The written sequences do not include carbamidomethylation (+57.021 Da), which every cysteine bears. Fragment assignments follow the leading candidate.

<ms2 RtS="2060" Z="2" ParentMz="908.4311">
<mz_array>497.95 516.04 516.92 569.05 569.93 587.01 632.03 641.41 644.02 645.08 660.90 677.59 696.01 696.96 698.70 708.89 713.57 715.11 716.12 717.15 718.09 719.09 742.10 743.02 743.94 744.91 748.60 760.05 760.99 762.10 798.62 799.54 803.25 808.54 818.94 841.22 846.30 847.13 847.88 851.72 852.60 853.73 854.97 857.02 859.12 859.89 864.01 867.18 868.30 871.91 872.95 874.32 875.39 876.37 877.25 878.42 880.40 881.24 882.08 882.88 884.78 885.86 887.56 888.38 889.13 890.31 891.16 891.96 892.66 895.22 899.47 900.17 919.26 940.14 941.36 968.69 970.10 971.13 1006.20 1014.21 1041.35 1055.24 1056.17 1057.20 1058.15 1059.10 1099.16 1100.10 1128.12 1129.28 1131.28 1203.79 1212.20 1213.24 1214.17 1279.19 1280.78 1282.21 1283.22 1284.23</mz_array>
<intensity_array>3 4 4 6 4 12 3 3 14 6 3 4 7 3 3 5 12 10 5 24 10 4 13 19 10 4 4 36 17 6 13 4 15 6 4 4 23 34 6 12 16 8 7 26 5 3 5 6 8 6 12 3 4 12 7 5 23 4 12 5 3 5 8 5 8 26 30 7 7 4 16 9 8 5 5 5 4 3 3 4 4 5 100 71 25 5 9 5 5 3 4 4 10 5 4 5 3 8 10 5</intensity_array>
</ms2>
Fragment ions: 516.04: b(5)-NH3, 587.01: b(6)-NH3, 644.02: b(7)-NH3, 645.08: b(7)-NH3 isotope, 660.90: b(7), 717.15: y(6), 718.09: y(6) isotope, 742.10: b(8)-H2O or y(14)++, 743.02: b(8)-NH3, 743.94: b(8)-NH3 isotope, 760.05: b(8), 760.99: b(8) isotope, 846.30: y(7), 857.02: b(9), 899.47: precursor-H2O++, 970.10: b(10), 971.13: b(10) isotope, 1056.17: y(9), 1057.20: y(9) isotope, 1099.16: b(11), 1100.10: b(11) isotope, 1212.20: y(11), 1213.24: y(11) isotope, 1283.22: y(12), 1284.23: y(12) isotope
Putative peptide: QM[Oxidation]GEAAGVPIEPESQTR
Probability: 0.98
Elemental formula: C74H122N22O29S | Precursor error: +0.4 ppm | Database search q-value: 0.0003

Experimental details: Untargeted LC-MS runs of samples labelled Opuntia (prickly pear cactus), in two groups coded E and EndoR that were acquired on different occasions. Peptides were generated by digestion with trypsin. Frag. method: CID. Fragment tolerance: 0.5 m/z.